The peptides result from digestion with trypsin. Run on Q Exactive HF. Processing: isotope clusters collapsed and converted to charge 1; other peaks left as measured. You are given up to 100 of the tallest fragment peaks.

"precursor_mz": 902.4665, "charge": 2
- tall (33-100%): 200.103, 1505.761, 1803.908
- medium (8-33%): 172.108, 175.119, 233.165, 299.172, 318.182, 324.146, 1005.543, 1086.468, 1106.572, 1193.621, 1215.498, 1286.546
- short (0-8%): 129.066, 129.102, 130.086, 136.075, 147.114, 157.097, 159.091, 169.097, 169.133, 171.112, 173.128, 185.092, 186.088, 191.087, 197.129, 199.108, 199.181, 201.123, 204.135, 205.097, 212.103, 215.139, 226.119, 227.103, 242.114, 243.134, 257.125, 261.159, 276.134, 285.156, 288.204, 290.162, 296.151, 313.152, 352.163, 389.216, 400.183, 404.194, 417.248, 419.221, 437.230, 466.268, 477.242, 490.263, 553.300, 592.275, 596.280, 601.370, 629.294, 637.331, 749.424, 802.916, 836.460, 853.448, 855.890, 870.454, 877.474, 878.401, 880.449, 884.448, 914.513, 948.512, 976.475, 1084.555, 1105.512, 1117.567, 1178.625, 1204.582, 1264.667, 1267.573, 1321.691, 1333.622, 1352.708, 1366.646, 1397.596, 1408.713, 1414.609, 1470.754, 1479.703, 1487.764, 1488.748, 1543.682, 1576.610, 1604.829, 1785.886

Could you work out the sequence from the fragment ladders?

The precursor has m/z 902.4665 and charge 2+, which gives a neutral mass of 1802.918 Da.

y ions, from the C-terminus, starting at water plus a proton (19.018):
y1 175.119: +156.101 = R
y2 288.204: +113.085 = L/I
y3 417.248: +129.044 = E
y5 601.370: +184.122 = a mass that would fit A + L/I
y7 877.474: +276.104 = a mass that would fit E + F
y8 948.512: +71.038 = A
y9 1005.543: +57.031 = G
y10 1106.572: +101.029 = T
y11 1193.621: +87.049 = S
y12 1264.667: +71.046 = A
y13 1321.691: +57.024 = G
y14 1408.713: +87.022 = S
y15 1505.761: +97.048 = P
y16 1604.829: +99.068 = V
Gap from the last y ion to MH+: 199.10 = a mass that would fit A + Q

Starting from a proton (1.007), the b series reads from the N-terminus:
b1 129.066: +128.059 = A with the terminal +57.02
b2 200.103: +71.037 = A
b3 299.172: +99.069 = V

From these steps alone: (cam)-AAVPSGASTGA[276.104 Da][184.122 Da]ELR. L is written for L/I.

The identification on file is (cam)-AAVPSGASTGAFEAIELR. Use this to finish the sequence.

276.104: FE, 276.111 by calculation
184.122: AI, 184.121 by calculation
Peptide mass: 1802.916 Da (calculated).

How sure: 90%
Peak annotations:
175.119,y1 +R
288.204,y2 +L
417.248,y3 +E
601.370,y5 +AI
877.474,y7 +FE
948.512,y8 +A
1005.543,y9 +G
1106.572,y10 +T
1193.621,y11 +S
1264.667,y12 +A
1321.691,y13 +G
1408.713,y14 +S
1505.761,y15 +P
1604.829,y16 +V
802.916,y16++
129.066,b1 +(cam)-A
200.103,b2 +A
299.172,b3 +V
1487.764,y15-H2O
1488.748,y15-NH3
172.108,a2
157.097,internal-PS-CO
169.133,internal-VP-CO
171.112,internal-AV
185.092,internal-PS
197.129,internal-VP
215.139,internal-IE-CO
242.114,internal-PSG
243.134,internal-IE
276.134,internal-GAF
313.152,internal-PSGA
400.183,internal-PSGAS